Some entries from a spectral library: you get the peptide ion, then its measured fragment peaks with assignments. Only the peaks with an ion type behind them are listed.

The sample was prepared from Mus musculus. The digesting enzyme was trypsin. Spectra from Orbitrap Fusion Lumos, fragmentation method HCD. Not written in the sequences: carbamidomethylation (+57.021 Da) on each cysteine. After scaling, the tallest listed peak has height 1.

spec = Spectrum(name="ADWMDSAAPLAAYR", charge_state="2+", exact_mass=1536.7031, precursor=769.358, productMz=[136.076, 158.093, 159.078, 159.092, 175.119, 183.148, 187.071, 211.144, 247.075, 274.118, 282.181, 290.131, 302.114, 318.126, 321.157, 334.107, 338.183, 353.220, 355.139, 373.150, 409.220, 433.153, 480.256, 504.190, 548.183, 593.346, 619.221, 673.365, 690.393, 759.279, 761.431, 777.285, 832.468, 919.500, 1016.520, 1034.526, 1147.555, 1165.567], relInt=[0.045, 0.012, 0.029, 0.819, 0.094, 0.016, 0.039, 0.028, 0.021, 0.019, 0.044, 0.062, 0.065, 0.055, 0.017, 0.025, 0.059, 0.045, 0.100, 0.360, 0.094, 0.091, 0.057, 0.025, 0.016, 0.020, 0.034, 0.040, 0.898, 0.034, 0.578, 0.040, 0.345, 0.585, 0.060, 1.000, 0.029, 0.476], ann=["imm. Y", "y1-NH3", "a2", "imm. W", "y1", "int(PL-CO)", "b2", "int(PL)", "int(MD)", "int(DW-CO)", "int(APL)", "int(WM-CO)", "int(DW)", "int(WM)", "y2-NH3", "int(MDS)", "y2", "int(AAPL)", "b3-H2O", "b3", "y3", "int(DWM)", "y4", "b4", "int(DWMD)", "y5", "b5", "y6-NH3", "y6", "b7-H2O", "y7", "b7", "y8", "y9", "y10-H2O", "y10", "y11-H2O", "y11"])
Conf.: 0.99

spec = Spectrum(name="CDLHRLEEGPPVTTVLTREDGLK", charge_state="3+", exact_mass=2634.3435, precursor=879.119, productMz=[129.102, 147.112, 317.218, 462.725, 555.751, 604.278, 652.808, 702.338, 763.434, 787.438, 791.943, 794.385, 818.430, 844.412, 873.118, 873.439, 931.520, 1030.593, 1053.475, 1110.504, 1131.635, 1160.061, 1232.688, 1245.130, 1331.744, 1428.810], relInt=[0.250, 0.325, 0.483, 0.178, 0.459, 1.000, 0.457, 0.365, 0.347, 0.366, 0.188, 0.236, 0.208, 0.213, 0.435, 0.266, 0.413, 0.236, 0.283, 0.736, 0.392, 0.607, 0.805, 0.308, 0.172, 0.427], ann=["y1-H2O", "y1", "y3", "b7(2+)", "b9(2+)", "b10(2+)", "b11(2+)", "b12(2+)", "y14(2+)", "y21(3+)", "y15(2+)", "b14-H2O(2+)", "y7", "b15-NH3(2+)", "precursor-H2O(3+)", "precursor-NH3(3+)", "y8", "y9", "b8", "b9", "y10", "b20(2+)", "y11", "b22(2+)", "y12", "y13"])
Conf.: 0.99

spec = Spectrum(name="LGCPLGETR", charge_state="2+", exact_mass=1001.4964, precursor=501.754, productMz=[133.043, 171.113, 175.119, 276.165, 303.148, 331.141, 336.686, 407.697, 416.703, 462.230, 575.309, 655.350, 672.368, 872.388, 889.435], relInt=[0.324, 0.054, 0.135, 0.075, 0.083, 0.185, 0.145, 0.036, 0.134, 0.155, 0.107, 0.043, 1.000, 0.042, 0.255], ann=["imm. C(cam)", "b2", "y1", "y2", "a3", "b3", "y6(2+)", "y7-H2O(2+)", "y7(2+)", "y4", "y5", "y6-NH3", "y6", "y8-NH3", "y8"])
Conf.: 0.99

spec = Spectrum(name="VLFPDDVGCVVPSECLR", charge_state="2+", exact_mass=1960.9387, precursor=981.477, productMz=[120.081, 185.165, 213.160, 328.116, 427.183, 644.238, 761.364, 801.867, 860.434, 875.404, 959.504, 1119.521, 1176.550, 1505.692, 1602.729], relInt=[0.084, 0.172, 0.250, 0.252, 0.129, 0.157, 1.000, 0.267, 0.340, 0.236, 0.348, 0.145, 0.683, 0.171, 0.503], ann=["imm. F", "a2", "b2", "int(PDD)", "int(PDDV)", "int(PDDVGC)", "y6", "y14(2+)", "y7", "y15(2+)", "y8", "y9", "y10", "y13", "y14"])
Conf.: 0.99

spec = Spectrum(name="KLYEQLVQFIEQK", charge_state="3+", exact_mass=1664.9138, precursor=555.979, productMz=[120.080, 129.102, 130.086, 147.113, 243.134, 257.160, 258.145, 275.171, 331.681, 379.214, 386.200, 387.712, 404.214, 517.297, 645.326, 647.336, 662.350, 664.365, 758.405, 774.418, 775.426, 792.427, 874.504, 891.496], relInt=[0.123, 0.156, 0.041, 0.091, 0.054, 0.080, 0.079, 0.196, 0.077, 0.044, 0.198, 0.112, 0.188, 0.267, 0.144, 0.076, 0.432, 0.437, 0.110, 0.122, 1.000, 0.554, 0.218, 0.128], ann=["imm. F", "y1-H2O", "y1-NH3", "y1", "int(IE)", "y2-H2O", "y2-NH3", "y2", "b5(2+)", "b6-H2O(2+)", "y3-H2O", "y6-H2O(2+)", "y3", "y4", "b5-NH3", "y5-NH3", "b5", "y5", "b6-NH3", "y6-H2O", "b6", "y6", "b7", "y7"])
Conf.: 0.99